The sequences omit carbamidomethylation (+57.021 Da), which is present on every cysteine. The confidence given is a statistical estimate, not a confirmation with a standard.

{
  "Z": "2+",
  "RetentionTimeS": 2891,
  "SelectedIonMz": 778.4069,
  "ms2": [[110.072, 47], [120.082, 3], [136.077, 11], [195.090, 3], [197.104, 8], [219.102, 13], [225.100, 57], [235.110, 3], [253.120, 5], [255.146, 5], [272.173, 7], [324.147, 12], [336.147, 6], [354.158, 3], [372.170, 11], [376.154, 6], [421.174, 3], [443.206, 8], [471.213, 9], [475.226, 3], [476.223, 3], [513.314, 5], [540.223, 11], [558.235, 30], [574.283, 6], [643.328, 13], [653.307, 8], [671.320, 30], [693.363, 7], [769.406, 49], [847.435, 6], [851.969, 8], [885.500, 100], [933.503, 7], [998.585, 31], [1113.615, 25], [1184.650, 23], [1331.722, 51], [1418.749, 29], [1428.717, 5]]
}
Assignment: HSFADIPFQAGLPR [0.99]
Mods: none
Elemental formula: C72H106N20O19
Theoretical neutral mass: 1554.7943 Da
Error: +3.2 ppm
Protein match: Protein DBF4 homolog B (DBF4B, Q8NFT6)
Organism: Homo sapiens
Measured neutral mass: 1554.799 Da
Interpreted peaks: 110.07: imm(H) | 120.08: imm(F) | 197.10: a(2) | 225.10: b(2) | 235.11: int. SF | 255.15: y(2)-17 | 272.17: y(2) | 354.16: b(3)-18 | 372.17: b(3) | 421.17: int. SFAD | 443.21: b(4) | 513.31: y(5) | 540.22: b(5)-18 | 558.24: b(5) | 643.33: a(6) | 653.31: b(6)-18 | 671.32: b(6) | 769.41: precursor-18(2+) | 885.50: y(8) | 998.59: y(9) | 1113.62: y(10) | 1184.65: y(11) | 1331.72: y(12) | 1418.75: y(13)

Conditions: Sampled organism(s): Homo sapiens. Frag. method: HCD.